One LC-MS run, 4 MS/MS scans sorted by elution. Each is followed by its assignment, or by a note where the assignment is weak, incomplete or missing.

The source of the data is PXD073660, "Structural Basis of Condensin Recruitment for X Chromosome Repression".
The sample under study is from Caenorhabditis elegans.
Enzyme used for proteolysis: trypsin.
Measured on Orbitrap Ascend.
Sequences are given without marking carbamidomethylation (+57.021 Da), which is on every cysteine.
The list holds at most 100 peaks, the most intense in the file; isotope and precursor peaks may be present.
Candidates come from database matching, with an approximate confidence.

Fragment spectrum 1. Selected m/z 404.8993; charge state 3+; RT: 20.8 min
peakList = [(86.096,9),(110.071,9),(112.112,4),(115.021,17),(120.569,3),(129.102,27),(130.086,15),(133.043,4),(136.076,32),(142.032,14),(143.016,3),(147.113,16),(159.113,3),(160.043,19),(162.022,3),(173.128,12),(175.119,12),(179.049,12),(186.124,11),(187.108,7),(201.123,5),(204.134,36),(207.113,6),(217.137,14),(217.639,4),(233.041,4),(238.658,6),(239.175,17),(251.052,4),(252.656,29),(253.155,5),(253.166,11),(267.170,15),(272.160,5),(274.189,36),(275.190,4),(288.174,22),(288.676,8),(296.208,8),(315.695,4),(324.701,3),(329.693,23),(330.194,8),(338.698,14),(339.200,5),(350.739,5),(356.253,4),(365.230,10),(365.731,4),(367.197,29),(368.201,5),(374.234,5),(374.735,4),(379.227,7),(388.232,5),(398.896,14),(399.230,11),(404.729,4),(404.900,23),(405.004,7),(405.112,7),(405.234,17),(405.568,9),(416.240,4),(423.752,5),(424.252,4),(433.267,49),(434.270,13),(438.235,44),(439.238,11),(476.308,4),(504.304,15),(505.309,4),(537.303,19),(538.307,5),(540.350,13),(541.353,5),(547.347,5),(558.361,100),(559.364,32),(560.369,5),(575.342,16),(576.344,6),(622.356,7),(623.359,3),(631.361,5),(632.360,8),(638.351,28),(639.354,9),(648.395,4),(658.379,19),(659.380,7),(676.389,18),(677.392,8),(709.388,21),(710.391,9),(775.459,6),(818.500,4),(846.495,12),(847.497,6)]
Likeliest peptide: (+26.02)-IRHAATVAYGK (confidence 90%)
Peak labels: L/I immonium (86.096), H immonium (110.071), a1+ (112.112), y1-H2O+ (129.102), y1-NH3+ (130.086), Y immonium (136.076), y1+ (147.113), internal TV-CO (173.128), y2-H2O+ (186.124), y2-NH3+ (187.108), internal TV (201.123), y2+ (204.134), b3++ (217.137), b3++ 13C (217.639), b4++ (252.656), b4++ 13C (253.155), internal ATV (272.160), b5++ (288.174), b5++ 13C (288.676), b2+ (296.208), b6-H2O++ (329.693), b6-H2O++ 13C (330.194), b6++ (338.698), b6++ 13C (339.200), y3+ (367.197), y3+ 13C (368.201), b7-H2O++ (379.227), b7++ (388.232), precursor-H2O+++ (398.896), precursor-H2O+++ 13C (399.230), precursor+++ (404.900), precursor+++ 13C (405.234), precursor+++ 13C2 (405.568), b3-NH3+ (416.240), b8++ (423.752), b8++ 13C (424.252), b3+ (433.267), b3+ 13C (434.270), y4+ (438.235), y4+ 13C (439.238), a4+ (476.308), b4+ (504.304), b4+ 13C (505.309), y5+ (537.303), y5+ 13C (538.307), a5+ (547.347), b5+ (575.342), b5+ 13C (576.344), y6+ (638.351), y6+ 13C (639.354), a6+ (648.395), b6-H2O+ (658.379), b6-H2O+ 13C (659.380), b6+ (676.389), b6+ 13C (677.392), y7+ (709.388), y7+ 13C (710.391), b7+ (775.459), a8+ (818.500), b8+ (846.495), b8+ 13C (847.497)

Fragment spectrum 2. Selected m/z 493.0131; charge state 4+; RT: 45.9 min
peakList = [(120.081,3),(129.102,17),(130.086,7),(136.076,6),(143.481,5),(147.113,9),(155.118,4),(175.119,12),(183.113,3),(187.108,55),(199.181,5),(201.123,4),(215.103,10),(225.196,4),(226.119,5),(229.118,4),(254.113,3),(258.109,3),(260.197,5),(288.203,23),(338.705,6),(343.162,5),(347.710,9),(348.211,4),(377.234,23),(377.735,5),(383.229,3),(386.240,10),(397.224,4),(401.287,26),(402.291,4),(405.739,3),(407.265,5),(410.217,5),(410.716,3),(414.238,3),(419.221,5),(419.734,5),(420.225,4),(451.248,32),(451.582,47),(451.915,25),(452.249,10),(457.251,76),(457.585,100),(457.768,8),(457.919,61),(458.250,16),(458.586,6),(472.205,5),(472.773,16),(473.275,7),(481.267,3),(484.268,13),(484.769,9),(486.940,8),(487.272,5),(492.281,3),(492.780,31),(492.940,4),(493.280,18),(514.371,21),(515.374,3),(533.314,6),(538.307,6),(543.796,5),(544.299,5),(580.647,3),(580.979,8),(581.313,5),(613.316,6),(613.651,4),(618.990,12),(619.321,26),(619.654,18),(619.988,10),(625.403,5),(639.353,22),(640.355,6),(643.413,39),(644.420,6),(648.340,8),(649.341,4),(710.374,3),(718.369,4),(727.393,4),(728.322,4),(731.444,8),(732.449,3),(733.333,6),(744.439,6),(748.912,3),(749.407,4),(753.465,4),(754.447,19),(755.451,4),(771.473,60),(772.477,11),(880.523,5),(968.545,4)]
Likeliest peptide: IDDKDASQ(-17.03)KDVQELLLR (confidence 55%)
Peak labels: y1+ (175.119), a2+ (201.123), b2+ (229.118), y2+ (288.203), internal DVQ (343.162), y6-H2O++ (377.234), y6-H2O++ 13C (377.735), y6++ (386.240), y3+ (401.287), y3+ 13C (402.291), internal DVQE (472.205), y4+ (514.371), y4+ 13C (515.374), y15+++ (580.979), y15+++ 13C (581.313), y16+++ (619.321), y16+++ 13C (619.654), y16+++ 13C2 (619.988), y5-H2O+ (625.403), y5+ (643.413), y5+ 13C (644.420), y6-H2O+ (753.465), y6-NH3+ (754.447), y6-NH3+ 13C (755.451), y6+ (771.473), y6+ 13C (772.477), y8-NH3+ (968.545)

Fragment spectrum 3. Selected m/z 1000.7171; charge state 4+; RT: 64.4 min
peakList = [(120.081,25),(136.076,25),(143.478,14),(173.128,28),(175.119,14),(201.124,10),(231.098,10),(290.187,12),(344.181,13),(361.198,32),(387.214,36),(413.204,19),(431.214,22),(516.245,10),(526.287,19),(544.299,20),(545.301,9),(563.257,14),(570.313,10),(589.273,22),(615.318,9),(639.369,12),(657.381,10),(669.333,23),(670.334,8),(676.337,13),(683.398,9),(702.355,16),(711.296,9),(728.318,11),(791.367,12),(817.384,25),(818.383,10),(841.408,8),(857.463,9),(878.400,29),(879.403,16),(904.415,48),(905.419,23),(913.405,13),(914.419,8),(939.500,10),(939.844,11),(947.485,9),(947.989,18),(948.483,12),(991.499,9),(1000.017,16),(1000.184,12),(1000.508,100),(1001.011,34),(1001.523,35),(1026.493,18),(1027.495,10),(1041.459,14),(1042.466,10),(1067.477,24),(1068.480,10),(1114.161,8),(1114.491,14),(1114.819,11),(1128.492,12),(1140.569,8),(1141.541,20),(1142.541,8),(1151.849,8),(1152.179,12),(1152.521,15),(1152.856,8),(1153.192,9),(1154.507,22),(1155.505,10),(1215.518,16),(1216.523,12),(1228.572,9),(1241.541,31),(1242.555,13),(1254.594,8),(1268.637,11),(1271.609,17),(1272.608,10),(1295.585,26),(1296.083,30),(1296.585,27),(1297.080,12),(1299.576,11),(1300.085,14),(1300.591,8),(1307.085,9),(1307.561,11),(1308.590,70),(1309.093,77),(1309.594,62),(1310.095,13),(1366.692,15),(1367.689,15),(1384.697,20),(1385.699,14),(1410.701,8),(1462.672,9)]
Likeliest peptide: unknown

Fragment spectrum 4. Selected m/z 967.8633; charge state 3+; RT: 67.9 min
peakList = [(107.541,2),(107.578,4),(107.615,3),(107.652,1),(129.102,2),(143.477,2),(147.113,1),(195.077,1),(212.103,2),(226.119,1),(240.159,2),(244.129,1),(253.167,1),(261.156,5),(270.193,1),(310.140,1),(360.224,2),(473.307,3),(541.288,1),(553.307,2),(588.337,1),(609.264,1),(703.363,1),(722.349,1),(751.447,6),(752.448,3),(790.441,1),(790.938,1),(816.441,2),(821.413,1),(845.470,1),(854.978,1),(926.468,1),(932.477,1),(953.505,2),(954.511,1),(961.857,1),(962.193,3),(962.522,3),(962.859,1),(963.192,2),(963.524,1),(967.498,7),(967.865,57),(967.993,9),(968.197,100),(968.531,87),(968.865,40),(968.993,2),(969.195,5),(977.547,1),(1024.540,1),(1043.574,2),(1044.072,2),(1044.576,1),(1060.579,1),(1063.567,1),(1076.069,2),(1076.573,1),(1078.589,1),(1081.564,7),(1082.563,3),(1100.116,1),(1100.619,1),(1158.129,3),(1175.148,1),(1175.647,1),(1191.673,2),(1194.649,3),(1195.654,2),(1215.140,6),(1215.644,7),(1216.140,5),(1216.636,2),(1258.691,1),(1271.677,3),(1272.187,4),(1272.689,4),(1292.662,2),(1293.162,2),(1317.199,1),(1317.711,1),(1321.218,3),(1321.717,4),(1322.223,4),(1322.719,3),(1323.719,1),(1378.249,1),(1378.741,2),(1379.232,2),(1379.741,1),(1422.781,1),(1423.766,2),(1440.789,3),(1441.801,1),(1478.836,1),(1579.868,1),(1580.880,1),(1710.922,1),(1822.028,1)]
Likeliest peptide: K(+27.99)IRPADVVPETIMTKIGAHIDDIVNK (confidence 65%); else KIRPADVVPET(+27.99)IMTKIGAHIDDIVNK (confidence 10%)
The peaks do not settle the modification site.
Peak labels (first sequence): a1+ (129.102), y1+ (147.113), y2-NH3+ (244.129), b4-H2O++ (253.167), y2+ (261.156), internal IR (270.193), y3+ (360.224), y4+ (473.307), y10++ (541.288), y5+ (588.337), y6+ (703.363), b14++ (790.441), b14++ 13C (790.938), y7+ (816.441), b15-H2O++ (845.470), y8+ (953.505), y8+ 13C (954.511), precursor-H2O+++ (961.857), precursor-NH3+++ (962.193), precursor-NH3+++ 13C (962.522), precursor-NH3+++ 13C2 (962.859), precursor-NH3+++ 13C3 (963.192), precursor+++ (967.865), precursor+++ 13C (968.197), precursor+++ 13C2 (968.531), precursor+++ 13C3 (968.865), y9+ (1024.540), b19++ (1043.574), b19++ 13C (1044.072), b19++ 13C2 (1044.576), y10-H2O+ (1063.567), y10+ (1081.564), y10+ 13C (1082.563), b20++ (1100.116), b20++ 13C (1100.619), y11+ (1194.649), y11+ 13C (1195.654), b22++ (1215.140), b22++ 13C (1215.644), b22++ 13C2 (1216.140), b22++ 13C3 (1216.636), b23++ (1271.677), b23++ 13C (1272.187), b23++ 13C2 (1272.689), b24++ (1321.218), b24++ 13C (1321.717), b24++ 13C2 (1322.223), b24++ 13C3 (1322.719), b25++ (1378.249), b25++ 13C (1378.741), b25++ 13C2 (1379.232), b25++ 13C3 (1379.741), y13+ (1423.766), b14+ (1579.868), b14+ 13C (1580.880)